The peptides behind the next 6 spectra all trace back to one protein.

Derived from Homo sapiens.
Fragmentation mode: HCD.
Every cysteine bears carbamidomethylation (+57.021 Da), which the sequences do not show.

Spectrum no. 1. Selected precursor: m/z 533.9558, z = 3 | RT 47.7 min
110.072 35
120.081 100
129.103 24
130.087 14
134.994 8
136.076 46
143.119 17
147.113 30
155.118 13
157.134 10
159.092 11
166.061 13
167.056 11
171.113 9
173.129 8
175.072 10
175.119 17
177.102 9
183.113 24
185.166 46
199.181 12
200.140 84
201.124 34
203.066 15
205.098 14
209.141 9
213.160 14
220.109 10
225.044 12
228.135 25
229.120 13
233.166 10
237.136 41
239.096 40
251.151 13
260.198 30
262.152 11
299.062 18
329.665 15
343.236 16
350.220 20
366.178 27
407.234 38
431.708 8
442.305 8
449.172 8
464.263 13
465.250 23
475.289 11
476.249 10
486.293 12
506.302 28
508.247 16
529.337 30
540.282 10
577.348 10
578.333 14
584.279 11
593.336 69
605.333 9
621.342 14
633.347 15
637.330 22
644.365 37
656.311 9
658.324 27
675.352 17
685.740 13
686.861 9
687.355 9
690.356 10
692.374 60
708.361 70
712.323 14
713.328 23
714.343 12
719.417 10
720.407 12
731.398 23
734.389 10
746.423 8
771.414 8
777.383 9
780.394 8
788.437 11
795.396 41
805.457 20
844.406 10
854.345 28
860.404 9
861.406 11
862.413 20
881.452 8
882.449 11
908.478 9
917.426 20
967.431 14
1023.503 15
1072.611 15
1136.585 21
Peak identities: 147.113 y1, 260.198 y2, 407.234 y3, 506.302 y4, 593.336 y5, 708.361 y6, 795.396 y7, 908.478 y8, 1023.503 y9, 1136.585 y10, 637.330 y11++, 686.861 y12++, 228.135 b2, 464.263 b4, 577.348 b5, 692.374 b6, 805.457 b7, 129.103 y1-H2O, 130.087 y1-NH3, 343.236 y3-CH4SO, 442.305 y4-CH4SO, 529.337 y5-CH4SO, 644.365 y6-CH4SO, 690.356 y6-H2O, 731.398 y7-CH4SO, 777.383 y7-H2O, 605.333 y11-CH4SO++, 675.352 b6-NH3, 788.437 b7-NH3, 200.140 a2, 350.220 int(LVH), 366.178 int(HLD), 449.172 int(DSVM[Oxidation]), 465.250 int(VHLD), 110.072 imm. H
Call: NLVHLDLSDSVM[Oxidation]LK - 99%

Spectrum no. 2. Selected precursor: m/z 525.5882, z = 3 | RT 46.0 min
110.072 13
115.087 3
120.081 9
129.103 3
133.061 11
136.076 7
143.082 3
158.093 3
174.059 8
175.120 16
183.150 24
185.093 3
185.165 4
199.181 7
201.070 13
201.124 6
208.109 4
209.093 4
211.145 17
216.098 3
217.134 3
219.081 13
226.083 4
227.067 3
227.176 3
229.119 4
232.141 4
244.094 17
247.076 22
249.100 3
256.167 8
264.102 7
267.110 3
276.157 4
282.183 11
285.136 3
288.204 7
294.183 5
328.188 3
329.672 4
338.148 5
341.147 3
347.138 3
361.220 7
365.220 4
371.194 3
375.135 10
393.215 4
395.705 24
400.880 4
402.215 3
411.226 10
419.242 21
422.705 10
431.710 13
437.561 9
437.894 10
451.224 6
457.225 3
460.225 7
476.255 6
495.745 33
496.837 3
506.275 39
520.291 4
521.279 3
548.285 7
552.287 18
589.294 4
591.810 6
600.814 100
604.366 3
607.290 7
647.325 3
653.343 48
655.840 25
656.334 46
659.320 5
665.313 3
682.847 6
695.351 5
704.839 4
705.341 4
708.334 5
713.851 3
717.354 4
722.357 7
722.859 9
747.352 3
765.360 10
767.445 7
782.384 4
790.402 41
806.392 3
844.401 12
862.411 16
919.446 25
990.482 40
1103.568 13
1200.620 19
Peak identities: 175.120 y1, 419.242 y3, 506.275 y4, 653.343 y5, 790.402 y6, 395.705 y6++, 919.446 y7, 460.225 y7++, 990.482 y8, 495.745 y8++, 1103.568 y9, 552.287 y9++, 1200.620 y10, 600.814 y10++, 400.880 y10+++, 722.357 y12++, 247.076 b2, 375.135 b3, 158.093 y1-NH3, 402.215 y3-NH3, 451.224 y7-H2O++, 591.810 y10-H2O++, 655.840 y11-H2O++, 656.334 y11-NH3++, 713.851 y12-NH3++, 219.081 a2, 347.138 a3, 183.150 int(PL-CO), 185.093 int(SP), 211.145 int(PL), 216.098 int(DQ-CO), 244.094 int(DQ), 249.100 int(EH-H2O), 267.110 int(EH), 282.183 int(PLA), 285.136 int(HF), 338.148 int(AEH), 341.147 int(DQP), 411.226 int(PLAE), 548.285 int(PLAEH), 695.351 int(PLAEHF), 110.072 imm. H, 120.081 imm. F, 722.859 y12++ M+1
Call: MDQPLAEHFSPFR - 99%

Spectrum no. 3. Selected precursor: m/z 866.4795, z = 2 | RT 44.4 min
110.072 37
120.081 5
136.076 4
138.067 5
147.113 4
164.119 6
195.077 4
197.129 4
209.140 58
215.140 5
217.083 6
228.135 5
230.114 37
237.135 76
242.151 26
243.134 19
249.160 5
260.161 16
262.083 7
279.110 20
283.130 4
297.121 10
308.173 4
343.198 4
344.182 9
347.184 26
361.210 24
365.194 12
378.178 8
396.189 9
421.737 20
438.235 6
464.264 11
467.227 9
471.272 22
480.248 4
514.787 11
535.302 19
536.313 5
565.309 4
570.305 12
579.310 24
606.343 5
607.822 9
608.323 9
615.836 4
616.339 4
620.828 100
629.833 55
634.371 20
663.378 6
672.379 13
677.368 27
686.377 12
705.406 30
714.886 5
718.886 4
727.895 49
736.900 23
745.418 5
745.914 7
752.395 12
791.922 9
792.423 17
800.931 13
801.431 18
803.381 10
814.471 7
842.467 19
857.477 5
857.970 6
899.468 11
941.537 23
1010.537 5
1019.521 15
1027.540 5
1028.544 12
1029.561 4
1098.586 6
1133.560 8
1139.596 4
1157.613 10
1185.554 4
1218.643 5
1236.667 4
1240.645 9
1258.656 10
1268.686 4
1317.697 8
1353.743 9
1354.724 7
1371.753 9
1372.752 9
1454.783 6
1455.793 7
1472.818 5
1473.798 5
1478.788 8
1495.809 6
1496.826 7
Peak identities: 260.161 y2, 361.210 y3, 1027.540 y9, 1098.586 y10, 1268.686 y12, 1495.809 y14, 237.135 b2, 365.194 b3, 464.264 b4, 535.302 b5, 634.371 b6, 705.406 b7, 842.467 b8, 421.737 b8++, 941.537 b9, 471.272 b9++, 514.787 b10++, 1157.613 b11, 579.310 b11++, 1258.656 b12, 629.833 b12++, 1371.753 b13, 686.377 b13++, 736.900 b14++, 800.931 b15++, 242.151 y2-H2O, 243.134 y2-NH3, 343.198 y3-H2O, 344.182 y3-NH3, 1478.788 y14-NH3, 347.184 b3-H2O, 1139.596 b11-H2O, 570.305 b11-H2O++, 1240.645 b12-H2O, 620.828 b12-H2O++, 1353.743 b13-H2O, 1354.724 b13-NH3, 677.368 b13-H2O++, 1454.783 b14-H2O, 727.895 b14-H2O++, 791.922 b15-H2O++, 792.423 b15-NH3++, 209.140 a2, 814.471 a8, 857.477 precursor-H2O++, 857.970 precursor-NH3++, 197.129 int(TI-H2O), 215.140 int(TI), 217.083 int(SE), 228.135 int(VQ), 230.114 int(TQ), 308.173 int(VAH), 110.072 imm. H, 801.431 b15++ M+1, 1372.752 b13 M+1, 1455.793 b14-H2O M+1
Call: HVQVAVAHVSETITQL - 99%

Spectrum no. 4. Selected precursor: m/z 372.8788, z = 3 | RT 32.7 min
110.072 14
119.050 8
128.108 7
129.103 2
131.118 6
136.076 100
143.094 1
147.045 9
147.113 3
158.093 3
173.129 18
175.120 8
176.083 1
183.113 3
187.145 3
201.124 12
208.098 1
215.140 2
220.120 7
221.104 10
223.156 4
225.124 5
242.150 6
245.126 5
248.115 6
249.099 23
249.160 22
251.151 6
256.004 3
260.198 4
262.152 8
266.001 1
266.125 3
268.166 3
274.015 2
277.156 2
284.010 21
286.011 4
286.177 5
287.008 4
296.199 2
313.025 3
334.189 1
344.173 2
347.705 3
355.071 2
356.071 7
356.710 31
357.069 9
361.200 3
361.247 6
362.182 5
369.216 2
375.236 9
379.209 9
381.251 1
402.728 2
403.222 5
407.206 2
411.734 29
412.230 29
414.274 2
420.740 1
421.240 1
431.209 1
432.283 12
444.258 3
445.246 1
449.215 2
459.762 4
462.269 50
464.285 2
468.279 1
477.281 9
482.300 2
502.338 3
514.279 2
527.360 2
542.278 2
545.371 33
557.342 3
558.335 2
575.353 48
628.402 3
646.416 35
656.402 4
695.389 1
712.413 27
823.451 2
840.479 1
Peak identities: 175.120 y1, 262.152 y2, 375.236 y3, 462.269 y4, 575.353 y5, 712.413 y6, 356.710 y6++, 840.479 y7, 420.740 y7++, 477.281 y8++, 277.156 b2, 542.278 b4, 158.093 y1-NH3, 245.126 y2-NH3, 444.258 y4-H2O, 445.246 y4-NH3, 557.342 y5-H2O, 695.389 y6-NH3, 347.705 y6-H2O++, 823.451 y7-NH3, 411.734 y7-H2O++, 412.230 y7-NH3++, 468.279 y8-H2O++, 249.160 a2, 514.279 a4, 173.129 int(LS-CO), 183.113 int(LS-H2O), 201.124 int(LS), 223.156 int(HL-CO), 242.150 int(LQ), 251.151 int(HL), 266.125 int(QH), 379.209 int(LQH), 110.072 imm. H, 136.076 imm. Y, 421.240 y7++ M+1
Call: YLQHLSLSR - 99%

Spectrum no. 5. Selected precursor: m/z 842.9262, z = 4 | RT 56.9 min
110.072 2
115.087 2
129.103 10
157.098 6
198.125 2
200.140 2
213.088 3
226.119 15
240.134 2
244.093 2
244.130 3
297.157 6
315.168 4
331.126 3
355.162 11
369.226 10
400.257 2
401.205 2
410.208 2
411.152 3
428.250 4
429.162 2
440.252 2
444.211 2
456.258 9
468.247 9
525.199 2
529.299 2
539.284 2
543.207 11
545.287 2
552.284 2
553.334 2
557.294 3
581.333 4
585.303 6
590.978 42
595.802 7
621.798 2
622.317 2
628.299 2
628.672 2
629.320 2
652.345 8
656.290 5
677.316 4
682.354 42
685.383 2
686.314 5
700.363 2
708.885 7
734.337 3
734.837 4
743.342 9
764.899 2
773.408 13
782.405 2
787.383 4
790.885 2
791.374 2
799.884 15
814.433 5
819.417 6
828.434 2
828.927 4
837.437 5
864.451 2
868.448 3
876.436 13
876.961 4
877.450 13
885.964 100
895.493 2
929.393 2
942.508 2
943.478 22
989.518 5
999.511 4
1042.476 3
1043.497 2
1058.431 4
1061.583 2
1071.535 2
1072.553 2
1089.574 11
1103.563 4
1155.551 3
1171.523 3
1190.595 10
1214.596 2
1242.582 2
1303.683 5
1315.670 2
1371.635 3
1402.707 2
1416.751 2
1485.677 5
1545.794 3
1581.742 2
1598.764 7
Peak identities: 369.226 y3, 456.258 y4, 585.303 y5, 682.354 y6, 819.417 y7, 410.208 y7++, 876.436 y8, 989.518 y9, 1103.563 y10, 552.284 y10++, 1190.595 y11, 595.802 y11++, 1303.683 y12, 652.345 y12++, 708.885 y13++, 1545.794 y14, 773.408 y14++, 837.437 y15++, 885.964 y16++, 590.978 y16+++, 942.508 y17++, 628.672 y17+++, 1071.535 y29+++, 157.098 b2, 244.130 b3, 315.168 b4, 428.250 b5, 557.294 b6, 814.433 b8, 943.478 b9, 1155.551 b11, 1242.582 b12, 621.798 b12++, 1371.635 b13, 686.314 b13++, 1485.677 b14, 743.342 b14++, 1598.764 b15, 799.884 b15++, 401.205 y7-H2O++, 764.899 y14-NH3++, 828.434 y15-H2O++, 828.927 y15-NH3++, 876.961 y16-H2O++, 877.450 y16-NH3++, 226.119 b3-H2O, 297.157 b4-H2O, 539.284 b6-H2O, 677.316 b13-H2O++, 734.337 b14-H2O++, 1581.742 b15-NH3, 790.885 b15-H2O++, 791.374 b15-NH3++, 129.103 a2, 400.257 a5, 529.299 a6, 1214.596 a12, 213.088 int(PD), 244.093 int(EN), 331.126 int(SEN), 355.162 int(PQE), 429.162 int(EPDS), 444.211 int(SENI), 468.247 int(IPQE), 543.207 int(PDSEN), 581.333 int(PQELL), 656.290 int(PDSENI), 110.072 imm. H, 734.837 b14-H2O++ M+1
Call: GVSALEKEEPDSENIPQELLSNLGHPESPPR - 99%

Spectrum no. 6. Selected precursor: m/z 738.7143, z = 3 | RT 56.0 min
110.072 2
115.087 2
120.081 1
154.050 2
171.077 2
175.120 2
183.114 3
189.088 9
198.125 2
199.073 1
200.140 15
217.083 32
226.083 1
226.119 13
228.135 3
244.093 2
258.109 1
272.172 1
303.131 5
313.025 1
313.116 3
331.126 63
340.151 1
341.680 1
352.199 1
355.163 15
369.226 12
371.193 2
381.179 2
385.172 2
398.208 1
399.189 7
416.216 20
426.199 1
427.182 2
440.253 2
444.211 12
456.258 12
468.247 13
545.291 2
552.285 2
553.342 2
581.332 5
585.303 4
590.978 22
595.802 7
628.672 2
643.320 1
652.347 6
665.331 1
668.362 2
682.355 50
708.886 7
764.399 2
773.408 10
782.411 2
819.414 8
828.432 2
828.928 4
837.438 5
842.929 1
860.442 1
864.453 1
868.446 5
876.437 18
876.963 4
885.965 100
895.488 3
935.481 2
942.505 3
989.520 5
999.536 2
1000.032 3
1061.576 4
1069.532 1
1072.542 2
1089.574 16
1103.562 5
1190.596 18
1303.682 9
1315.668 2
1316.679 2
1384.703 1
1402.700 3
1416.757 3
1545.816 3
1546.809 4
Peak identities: 175.120 y1, 272.172 y2, 369.226 y3, 456.258 y4, 585.303 y5, 682.355 y6, 341.680 y6++, 819.414 y7, 876.437 y8, 989.520 y9, 1103.562 y10, 552.285 y10++, 1190.596 y11, 595.802 y11++, 1303.682 y12, 652.347 y12++, 1416.757 y13, 708.886 y13++, 1545.816 y14, 773.408 y14++, 837.438 y15++, 885.965 y16++, 942.505 y17++, 628.672 y17+++, 999.536 y18++, 217.083 b2, 331.126 b3, 444.211 b4, 352.199 y3-NH3, 665.331 y6-NH3, 764.399 y14-H2O++, 828.432 y15-H2O++, 828.928 y15-NH3++, 876.963 y16-H2O++, 199.073 b2-H2O, 313.116 b3-H2O, 426.199 b4-H2O, 427.182 b4-NH3, 189.088 a2, 303.131 a3, 416.216 a4, 198.125 int(PQ-CO), 200.140 int(NI-CO), 226.083 int(EN-H2O), 226.119 int(PQ), 228.135 int(NI), 244.093 int(EN), 258.109 int(QE), 355.163 int(PQE), 371.193 int(QEL), 468.247 int(IPQE), 581.332 int(PQELL), 668.362 int(PQELLS), 110.072 imm. H, 1000.032 y18++ M+1, 1546.809 y14 M+1
Call: SENIPQELLSNLGHPESPPR - 99%

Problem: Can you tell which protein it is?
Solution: S-phase kinase-associated protein 2 (SKP2, Q13309).

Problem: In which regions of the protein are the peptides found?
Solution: GVSALEKEEPDSENIPQELLSNLGHPESPPR (37-67), SENIPQELLSNLGHPESPPR (48-67), MDQPLAEHFSPFR (170-182), HVQVAVAHVSETITQL (273-288), NLVHLDLSDSVMLK (311-324), YLQHLSLSR (336-344).

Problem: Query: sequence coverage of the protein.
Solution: The protein has 424 residues and they cover 83 of them (20%).